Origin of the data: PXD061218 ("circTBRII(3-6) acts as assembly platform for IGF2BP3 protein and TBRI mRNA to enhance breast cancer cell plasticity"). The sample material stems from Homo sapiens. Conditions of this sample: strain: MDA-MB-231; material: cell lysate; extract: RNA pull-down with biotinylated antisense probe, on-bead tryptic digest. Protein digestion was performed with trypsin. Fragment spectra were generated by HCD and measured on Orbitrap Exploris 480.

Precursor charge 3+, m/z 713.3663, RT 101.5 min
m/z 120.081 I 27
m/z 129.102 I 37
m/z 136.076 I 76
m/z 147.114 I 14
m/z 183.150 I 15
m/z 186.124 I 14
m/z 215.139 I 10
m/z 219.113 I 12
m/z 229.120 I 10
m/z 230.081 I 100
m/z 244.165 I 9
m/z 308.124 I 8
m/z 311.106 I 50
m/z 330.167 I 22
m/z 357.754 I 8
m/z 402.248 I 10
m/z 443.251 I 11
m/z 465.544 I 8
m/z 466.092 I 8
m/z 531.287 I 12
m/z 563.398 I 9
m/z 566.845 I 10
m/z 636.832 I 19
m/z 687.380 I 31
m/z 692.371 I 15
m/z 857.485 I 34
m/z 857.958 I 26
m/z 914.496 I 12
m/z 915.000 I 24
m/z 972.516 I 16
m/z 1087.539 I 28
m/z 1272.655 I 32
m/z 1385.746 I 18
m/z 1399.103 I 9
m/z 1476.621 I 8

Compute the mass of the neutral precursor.
2137.077 Da = 3 × (m/z − 1.00728).

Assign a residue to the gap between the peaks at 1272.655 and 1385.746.
The interval measures 113.091 and matches leucine or isoleucine (L/I), residue mass 113.084.

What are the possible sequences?
YM(ox)ITDIIGKDDGLGVENLR (99%)

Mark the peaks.
136.076 (imm Y), 311.106 (b2), 857.485 (y8), 1272.655 (y12), 687.380 (y6), 1087.539 (y10), 857.958 (y16 2+), 915.000 (y17 2+ isotope), 330.167 (int ITD), 636.832 (y12 2+), 1385.746 (y13), 972.516 (y9), 186.124 (int GK), 531.287 (y4), 914.496 (y17 2+), 443.251 (int ITDI), 229.120 (int DI), 215.139 (int IT), 402.248 (y3)

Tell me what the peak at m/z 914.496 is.
m/z 914.496 is due to y17 2+, that is, the last 17 residues (ITDIIGKDDGLGVENLR), charge 2+.

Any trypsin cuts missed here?
1: after K9.

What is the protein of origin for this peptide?
Acetyl-CoA carboxylase 2 (ACACB, O00763), residues 1891 to 1909.

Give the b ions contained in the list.
b2.